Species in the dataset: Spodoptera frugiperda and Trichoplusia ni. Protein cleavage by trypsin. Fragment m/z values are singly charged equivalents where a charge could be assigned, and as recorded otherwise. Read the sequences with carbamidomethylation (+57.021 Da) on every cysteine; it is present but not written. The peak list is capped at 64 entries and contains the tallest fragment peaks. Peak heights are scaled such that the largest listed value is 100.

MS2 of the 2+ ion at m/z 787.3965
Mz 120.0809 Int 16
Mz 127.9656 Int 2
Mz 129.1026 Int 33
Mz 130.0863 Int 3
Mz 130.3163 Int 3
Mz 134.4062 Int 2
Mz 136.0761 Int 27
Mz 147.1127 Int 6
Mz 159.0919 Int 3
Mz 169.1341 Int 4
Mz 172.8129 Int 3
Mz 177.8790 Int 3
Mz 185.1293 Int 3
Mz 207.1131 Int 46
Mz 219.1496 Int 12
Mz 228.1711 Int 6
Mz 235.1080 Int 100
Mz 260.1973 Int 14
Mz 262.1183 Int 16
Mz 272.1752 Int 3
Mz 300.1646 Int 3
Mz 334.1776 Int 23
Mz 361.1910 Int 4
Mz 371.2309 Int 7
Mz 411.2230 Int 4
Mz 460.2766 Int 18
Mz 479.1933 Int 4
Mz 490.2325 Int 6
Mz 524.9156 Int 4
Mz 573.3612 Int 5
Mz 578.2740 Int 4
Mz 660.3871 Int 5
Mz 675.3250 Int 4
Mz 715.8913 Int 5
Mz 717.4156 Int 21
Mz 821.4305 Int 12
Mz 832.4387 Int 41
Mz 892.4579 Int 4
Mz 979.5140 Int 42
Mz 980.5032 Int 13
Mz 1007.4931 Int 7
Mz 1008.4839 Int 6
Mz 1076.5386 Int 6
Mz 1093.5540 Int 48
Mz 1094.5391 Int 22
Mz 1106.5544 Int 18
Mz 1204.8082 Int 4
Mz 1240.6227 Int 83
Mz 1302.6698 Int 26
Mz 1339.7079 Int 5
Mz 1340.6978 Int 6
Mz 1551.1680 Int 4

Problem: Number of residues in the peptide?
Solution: Number of residues: 14.

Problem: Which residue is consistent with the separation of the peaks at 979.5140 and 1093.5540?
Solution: The gap is 114.0400, which matches asparagine (N), residue mass 114.0429.

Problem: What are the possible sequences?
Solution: YAVFNFDGSLAELK, very strong

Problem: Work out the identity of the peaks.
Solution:
147.1127	y1
260.1973	y2
460.2766	y4
573.3612	y5
660.3871	y6
717.4156	y7
832.4387	y8
979.5140	y9
1093.5540	y10
1240.6227	y11
235.1080	b2
334.1776	b3
129.1026	y1-H2O
130.0863	y1-NH3
371.2309	y3-H2O
207.1131	a2
185.1293	internal-LA
262.1183	internal-FN
120.0809	F immonium
136.0761	Y immonium